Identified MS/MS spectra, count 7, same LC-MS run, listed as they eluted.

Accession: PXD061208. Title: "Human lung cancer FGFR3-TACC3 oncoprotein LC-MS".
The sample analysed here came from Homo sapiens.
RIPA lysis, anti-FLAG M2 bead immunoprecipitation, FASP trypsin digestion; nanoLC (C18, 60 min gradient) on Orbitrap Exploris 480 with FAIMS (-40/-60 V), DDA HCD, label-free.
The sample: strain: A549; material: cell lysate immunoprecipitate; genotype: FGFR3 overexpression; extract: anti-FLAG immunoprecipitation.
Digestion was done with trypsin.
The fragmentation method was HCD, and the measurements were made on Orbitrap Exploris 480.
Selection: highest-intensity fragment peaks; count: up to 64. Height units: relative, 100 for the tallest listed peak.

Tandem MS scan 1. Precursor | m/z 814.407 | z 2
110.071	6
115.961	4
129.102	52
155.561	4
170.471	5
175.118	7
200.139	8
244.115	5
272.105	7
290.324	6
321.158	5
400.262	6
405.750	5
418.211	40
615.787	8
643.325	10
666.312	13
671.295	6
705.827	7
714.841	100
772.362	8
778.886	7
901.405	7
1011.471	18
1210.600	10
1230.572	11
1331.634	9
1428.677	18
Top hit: AKPTGSGKEEGPAPC[+71.0371]K
Probability correct: 0.90
Fragment ions:
321.158 → y2
418.211 → y3
643.325 → y6
772.362 → y7
901.405 → y8
1230.572 → y12
615.787 → y12^2+
1331.634 → y13
666.312 → y13^2+
1428.677 → y14
714.841 → y14^2+
778.886 → y15^2+
200.139 → b2
1210.600 → b13
129.102 → y1-18
705.827 → y14-18^2+
272.105 → int(PC[+71.0371])

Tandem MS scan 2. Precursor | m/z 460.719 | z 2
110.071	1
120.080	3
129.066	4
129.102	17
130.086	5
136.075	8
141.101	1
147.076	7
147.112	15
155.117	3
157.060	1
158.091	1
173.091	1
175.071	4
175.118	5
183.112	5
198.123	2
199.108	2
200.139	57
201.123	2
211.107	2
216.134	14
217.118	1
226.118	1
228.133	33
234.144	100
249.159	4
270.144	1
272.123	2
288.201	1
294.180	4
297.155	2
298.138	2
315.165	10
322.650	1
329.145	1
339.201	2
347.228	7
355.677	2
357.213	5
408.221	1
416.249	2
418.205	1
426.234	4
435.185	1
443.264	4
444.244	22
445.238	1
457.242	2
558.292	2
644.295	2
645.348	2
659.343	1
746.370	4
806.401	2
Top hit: SSSTTYFK
Probability correct: 0.90
Fragment ions:
147.112 → y1
294.180 → y2
457.242 → y3
558.292 → y4
659.343 → y5
746.370 → y6
175.071 → b2
129.102 → y1-18
130.086 → y1-17
157.060 → b2-18
147.076 → a2
120.080 → immonium F
136.075 → immonium Y

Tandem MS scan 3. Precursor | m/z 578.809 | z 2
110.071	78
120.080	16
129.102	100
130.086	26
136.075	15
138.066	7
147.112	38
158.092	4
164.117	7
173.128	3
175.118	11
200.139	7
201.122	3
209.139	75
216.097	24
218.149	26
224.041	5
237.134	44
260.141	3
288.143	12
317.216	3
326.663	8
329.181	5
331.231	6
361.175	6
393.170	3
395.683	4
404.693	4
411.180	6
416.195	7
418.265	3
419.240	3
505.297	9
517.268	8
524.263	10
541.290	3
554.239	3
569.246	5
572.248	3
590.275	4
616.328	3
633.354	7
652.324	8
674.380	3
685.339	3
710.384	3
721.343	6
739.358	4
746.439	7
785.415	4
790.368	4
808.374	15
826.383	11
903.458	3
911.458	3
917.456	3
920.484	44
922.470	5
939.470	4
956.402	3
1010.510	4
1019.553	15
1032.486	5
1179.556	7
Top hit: HVC[+71.0371]IQSSLAK
Probability correct: 0.90
Fragment ions:
147.112 → y1
218.149 → y2
331.231 → y3
418.265 → y4
505.297 → y5
633.354 → y6
746.439 → y7
920.484 → y8
1019.553 → y9
237.134 → b2
411.180 → b3
524.263 → b4
652.324 → b5
326.663 → b5^2+
739.358 → b6
826.383 → b7
939.470 → b8
1010.510 → b9
129.102 → y1-18
130.086 → y1-17
200.139 → y2-18
201.122 → y2-17
616.328 → y6-17
903.458 → y8-17
393.170 → b3-18
721.343 → b6-18
361.175 → b6-18^2+
808.374 → b7-18
404.693 → b7-18^2+
209.139 → a2
216.097 → int(QS)
329.181 → int(IQS)
416.195 → int(C[+71.0371]IQ)
110.071 → immonium H

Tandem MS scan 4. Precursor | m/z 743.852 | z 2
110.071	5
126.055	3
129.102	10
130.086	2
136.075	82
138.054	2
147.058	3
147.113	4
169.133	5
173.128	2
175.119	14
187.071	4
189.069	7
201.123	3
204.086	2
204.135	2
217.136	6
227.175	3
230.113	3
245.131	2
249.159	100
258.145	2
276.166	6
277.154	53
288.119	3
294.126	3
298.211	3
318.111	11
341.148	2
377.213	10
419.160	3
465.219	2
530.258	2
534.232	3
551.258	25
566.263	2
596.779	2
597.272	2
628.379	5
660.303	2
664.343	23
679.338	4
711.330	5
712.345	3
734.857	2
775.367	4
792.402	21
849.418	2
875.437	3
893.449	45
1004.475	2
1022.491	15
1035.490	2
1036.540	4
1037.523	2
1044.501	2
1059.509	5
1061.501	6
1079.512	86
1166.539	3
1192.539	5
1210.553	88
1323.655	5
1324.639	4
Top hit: YLMGETQLC[+71.0371]TTR
Probability correct: 0.90
Fragment ions:
175.119 → y1
276.166 → y2
377.213 → y3
551.258 → y4
664.343 → y5
792.402 → y6
893.449 → y7
1022.491 → y8
1079.512 → y9
1210.553 → y10
277.154 → b2
465.219 → b4
534.232 → y4-17
875.437 → y7-18
1004.475 → y8-18
1061.501 → y9-18
1192.539 → y10-18
596.779 → y10-18^2+
597.272 → y10-17^2+
249.159 → a2
187.071 → int(GE)
189.069 → int(MG)
217.136 → int(LM-28)
230.113 → int(TQ)
245.131 → int(LM)
288.119 → int(GET)
318.111 → int(MGE)
419.160 → int(MGET)
136.075 → immonium Y

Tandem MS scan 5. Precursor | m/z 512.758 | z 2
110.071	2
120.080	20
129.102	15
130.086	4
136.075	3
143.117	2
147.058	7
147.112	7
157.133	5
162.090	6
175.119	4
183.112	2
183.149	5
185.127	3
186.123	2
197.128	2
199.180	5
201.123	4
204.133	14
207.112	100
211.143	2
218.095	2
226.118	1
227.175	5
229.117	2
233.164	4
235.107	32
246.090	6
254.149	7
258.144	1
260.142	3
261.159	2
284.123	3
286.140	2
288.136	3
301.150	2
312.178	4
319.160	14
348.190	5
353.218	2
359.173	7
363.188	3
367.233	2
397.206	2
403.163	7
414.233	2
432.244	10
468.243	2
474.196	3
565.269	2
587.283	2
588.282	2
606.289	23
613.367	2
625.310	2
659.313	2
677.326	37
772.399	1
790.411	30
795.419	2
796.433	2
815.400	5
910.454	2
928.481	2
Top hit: SFLAC[+71.0371]LDGK
Probability correct: 0.90
Fragment ions:
147.112 → y1
204.133 → y2
319.160 → y3
432.244 → y4
606.289 → y5
677.326 → y6
790.411 → y7
235.107 → b2
348.190 → b3
129.102 → y1-18
130.086 → y1-17
186.123 → y2-18
301.150 → y3-18
414.233 → y4-18
588.282 → y5-18
659.313 → y6-18
772.399 → y7-18
207.112 → a2
157.133 → int(LA-28)
185.127 → int(LA)
201.123 → int(LD-28)
218.095 → int(AC[+71.0371]-28)
229.117 → int(LD)
233.164 → int(FL-28)
246.090 → int(AC[+71.0371])
260.142 → int(C[+71.0371]L-28)
261.159 → int(FL)
286.140 → int(LDG)
288.136 → int(C[+71.0371]L)
359.173 → int(LAC[+71.0371])
403.163 → int(C[+71.0371]LD)
474.196 → int(AC[+71.0371]LD)
120.080 → immonium F

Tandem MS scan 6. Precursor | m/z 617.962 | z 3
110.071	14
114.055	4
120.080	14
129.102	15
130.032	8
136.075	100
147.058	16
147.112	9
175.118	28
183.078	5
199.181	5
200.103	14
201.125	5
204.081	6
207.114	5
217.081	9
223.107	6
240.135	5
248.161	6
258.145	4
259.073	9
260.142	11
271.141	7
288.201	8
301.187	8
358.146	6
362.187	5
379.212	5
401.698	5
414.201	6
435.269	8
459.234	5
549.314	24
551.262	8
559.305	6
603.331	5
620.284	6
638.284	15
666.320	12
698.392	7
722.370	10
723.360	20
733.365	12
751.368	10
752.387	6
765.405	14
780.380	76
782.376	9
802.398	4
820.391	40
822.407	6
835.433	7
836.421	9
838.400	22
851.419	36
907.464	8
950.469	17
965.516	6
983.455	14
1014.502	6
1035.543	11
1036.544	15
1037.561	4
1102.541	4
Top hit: [+42.0106]-ATQAHSLSYAGC[+71.0371]NFLR
Probability correct: 0.90
Fragment ions:
175.118 → y1
288.201 → y2
435.269 → y3
549.314 → y4
723.360 → y5
362.187 → y5^2+
780.380 → y6
851.419 → y7
1014.502 → y8
114.055 → b1
414.201 → b4
551.262 → b5
638.284 → b6
751.368 → b7
838.400 → b8
620.284 → b6-18
733.365 → b7-18
820.391 → b8-18
983.455 → b9-18
200.103 → int(QA)
201.125 → int(SL)
110.071 → immonium H
120.080 → immonium F
136.075 → immonium Y

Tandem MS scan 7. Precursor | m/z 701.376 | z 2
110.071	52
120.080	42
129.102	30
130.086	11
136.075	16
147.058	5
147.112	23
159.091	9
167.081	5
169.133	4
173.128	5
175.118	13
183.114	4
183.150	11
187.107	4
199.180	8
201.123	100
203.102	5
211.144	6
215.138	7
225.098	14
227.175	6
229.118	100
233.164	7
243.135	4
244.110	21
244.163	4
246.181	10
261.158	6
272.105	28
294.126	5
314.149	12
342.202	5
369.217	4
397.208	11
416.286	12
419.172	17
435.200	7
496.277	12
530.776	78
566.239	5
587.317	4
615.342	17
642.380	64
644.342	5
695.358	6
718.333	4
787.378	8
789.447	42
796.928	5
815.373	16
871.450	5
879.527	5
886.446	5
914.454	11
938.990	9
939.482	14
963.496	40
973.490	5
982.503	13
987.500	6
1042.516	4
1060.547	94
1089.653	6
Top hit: DLLPC[+71.0371]FPEGLVK
Probability correct: 0.90
Fragment ions:
147.112 → y1
246.181 → y2
416.286 → y4
642.380 → y6
789.447 → y7
963.496 → y8
1060.547 → y9
530.776 → y9^2+
587.317 → y10^2+
229.118 → b2
342.202 → b3
129.102 → y1-18
130.086 → y1-17
201.123 → a2
183.150 → int(LP-28)
199.180 → int(LL-28)
211.144 → int(LP)
227.175 → int(LL)
244.110 → int(PC[+71.0371]-28)
272.105 → int(PC[+71.0371])
397.208 → int(PEGL)
419.172 → int(PC[+71.0371]F)
496.277 → int(PEGLV)
120.080 → immonium F